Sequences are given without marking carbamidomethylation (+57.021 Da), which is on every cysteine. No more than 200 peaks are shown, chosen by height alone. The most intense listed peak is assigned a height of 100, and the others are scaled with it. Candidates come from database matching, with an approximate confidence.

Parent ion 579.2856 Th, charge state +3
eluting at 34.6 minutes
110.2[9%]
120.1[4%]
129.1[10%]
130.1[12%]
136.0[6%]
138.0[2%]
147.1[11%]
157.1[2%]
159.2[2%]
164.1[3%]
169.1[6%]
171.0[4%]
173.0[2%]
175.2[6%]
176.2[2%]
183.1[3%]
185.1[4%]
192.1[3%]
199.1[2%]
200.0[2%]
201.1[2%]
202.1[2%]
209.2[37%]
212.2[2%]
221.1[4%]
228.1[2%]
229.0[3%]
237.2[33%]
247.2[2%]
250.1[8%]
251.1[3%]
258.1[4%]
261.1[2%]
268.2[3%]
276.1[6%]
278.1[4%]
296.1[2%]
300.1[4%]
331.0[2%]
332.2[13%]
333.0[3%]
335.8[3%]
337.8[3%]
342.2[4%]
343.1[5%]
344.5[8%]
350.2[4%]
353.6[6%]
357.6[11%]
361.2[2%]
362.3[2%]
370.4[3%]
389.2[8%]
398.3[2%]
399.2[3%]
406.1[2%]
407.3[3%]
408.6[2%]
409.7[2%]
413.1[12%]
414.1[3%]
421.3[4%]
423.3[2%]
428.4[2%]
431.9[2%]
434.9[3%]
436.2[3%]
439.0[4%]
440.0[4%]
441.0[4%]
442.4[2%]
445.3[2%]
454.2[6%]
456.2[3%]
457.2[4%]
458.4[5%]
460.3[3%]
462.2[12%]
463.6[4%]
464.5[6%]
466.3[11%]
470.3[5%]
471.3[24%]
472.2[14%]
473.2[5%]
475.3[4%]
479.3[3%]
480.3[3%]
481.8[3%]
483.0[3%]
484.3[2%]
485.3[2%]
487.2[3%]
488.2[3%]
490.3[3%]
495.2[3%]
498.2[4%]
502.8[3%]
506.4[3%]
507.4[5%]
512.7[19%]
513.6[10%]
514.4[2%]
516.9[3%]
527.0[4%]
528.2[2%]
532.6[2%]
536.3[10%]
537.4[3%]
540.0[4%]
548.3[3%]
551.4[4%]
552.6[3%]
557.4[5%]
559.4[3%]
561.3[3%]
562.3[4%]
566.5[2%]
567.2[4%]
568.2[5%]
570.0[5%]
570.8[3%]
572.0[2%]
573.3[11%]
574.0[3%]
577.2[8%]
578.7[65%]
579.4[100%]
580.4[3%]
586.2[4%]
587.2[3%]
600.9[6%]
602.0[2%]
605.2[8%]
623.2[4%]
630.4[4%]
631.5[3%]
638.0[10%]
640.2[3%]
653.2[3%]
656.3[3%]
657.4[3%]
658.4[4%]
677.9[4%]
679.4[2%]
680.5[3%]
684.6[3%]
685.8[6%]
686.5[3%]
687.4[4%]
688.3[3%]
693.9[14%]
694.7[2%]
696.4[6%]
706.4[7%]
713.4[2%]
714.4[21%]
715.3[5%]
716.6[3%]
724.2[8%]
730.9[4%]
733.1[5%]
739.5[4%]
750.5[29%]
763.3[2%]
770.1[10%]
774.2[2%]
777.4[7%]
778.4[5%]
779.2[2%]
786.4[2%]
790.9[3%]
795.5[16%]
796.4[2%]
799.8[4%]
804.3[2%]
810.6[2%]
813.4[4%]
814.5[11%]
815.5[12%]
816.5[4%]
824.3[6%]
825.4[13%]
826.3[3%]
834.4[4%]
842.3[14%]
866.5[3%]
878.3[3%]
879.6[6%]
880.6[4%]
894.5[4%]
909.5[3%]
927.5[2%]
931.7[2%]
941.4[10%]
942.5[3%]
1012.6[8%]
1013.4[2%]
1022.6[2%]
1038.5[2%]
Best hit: HVLGESTAVQHDWEK - near certain, 99%
Modifications: none
Elemental formula: C76H114N22O25
Precursor mass error: +1.4 ppm
Matched intensity: 30%
Bond coverage: 13 of 14
Assigned peaks: 129.1: y1-H2O, 147.1: y1, 209.2: a2, 237.2: b2, 276.1: y2, 332.2: b3-H2O, 350.2: b3, 398.3: b8²⁺, 407.3: b4, 462.2: y3, 471.3: y7²⁺, 536.3: b5, 537.4: b5 iso1, 557.4: y9²⁺, 573.3: p-H2O³⁺, 577.2: y4, 600.9: y10²⁺, 638.0: b12²⁺, 693.9: y12²⁺, 714.4: y5, 715.3: y5 iso1, 730.9: b13²⁺, 750.5: y13²⁺, 795.5: b8 or b14²⁺, 825.4: y6-NH3, 826.3: y6-NH3 iso1, 842.3: y6, 894.5: b9, 941.4: y7, 942.5: y7 iso1, 1012.6: y8, 1013.4: y8 iso1, 1022.6: b10

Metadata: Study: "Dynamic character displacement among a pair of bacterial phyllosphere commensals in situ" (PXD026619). Species listed for the study: Rhizobium sp. Leaf68 and Sphingomonas sp. Leaf257. Enzyme used for proteolysis: trypsin. Instrument: Orbitrap Fusion; fragmentation: HCD. Fragment tolerance: 0.5 m/z.